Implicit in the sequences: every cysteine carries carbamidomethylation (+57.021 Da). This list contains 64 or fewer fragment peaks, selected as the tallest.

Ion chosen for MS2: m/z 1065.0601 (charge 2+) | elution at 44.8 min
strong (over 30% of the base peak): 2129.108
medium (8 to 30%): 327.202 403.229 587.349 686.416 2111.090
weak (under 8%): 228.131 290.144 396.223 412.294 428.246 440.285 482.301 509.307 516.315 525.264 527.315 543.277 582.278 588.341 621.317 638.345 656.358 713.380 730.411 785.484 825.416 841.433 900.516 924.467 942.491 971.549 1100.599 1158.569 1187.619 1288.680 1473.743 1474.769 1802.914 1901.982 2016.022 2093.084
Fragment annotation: 290.144: y2+ +DR | 403.229: y3+ +L | 516.315: y4+ +L | 587.349: y5+ +A | 686.416: y6+ +V | 785.484: y7+ +V | 900.516: y8+ +D | 971.549: y9+ +A | 1100.599: y10+ +E | 1187.619: y11+ +S | 1288.680: y12+ +T | 1473.743: y14+ +GQ | 1802.914: y17+ +LSE | 1901.982: y18+ +V | 2016.022: y19+ +N | 228.131: b2+ +LN | 327.202: b3+ +V | 440.285: b4+ +L | 527.315: b5+ +S | 656.358: b6+ +E | 713.380: b7+ +G | 841.433: b8+ +Q | 942.491: b9+ +T | 1158.569: b11+ +SE | 509.307: b5-H2O+ | 638.345: b6-H2O+ | 924.467: b9-H2O+ | 2129.108: prec+
Proposed peptide: LNVLSEGQTSEADVVALLDR
Assignment confidence: 0.99
Precursor mass error: +2.1 ppm | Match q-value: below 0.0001 | Organism: Caulobacter vibrioides | Observed mass: 2128.106 Da | Order not fixed by the main ion series: D19-R20

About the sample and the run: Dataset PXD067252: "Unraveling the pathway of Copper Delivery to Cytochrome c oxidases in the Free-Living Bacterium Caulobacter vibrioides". The biological source of the sample is Caulobacter vibrioides NA1000. Protease used: trypsin. MS instrument: timsTOF Pro.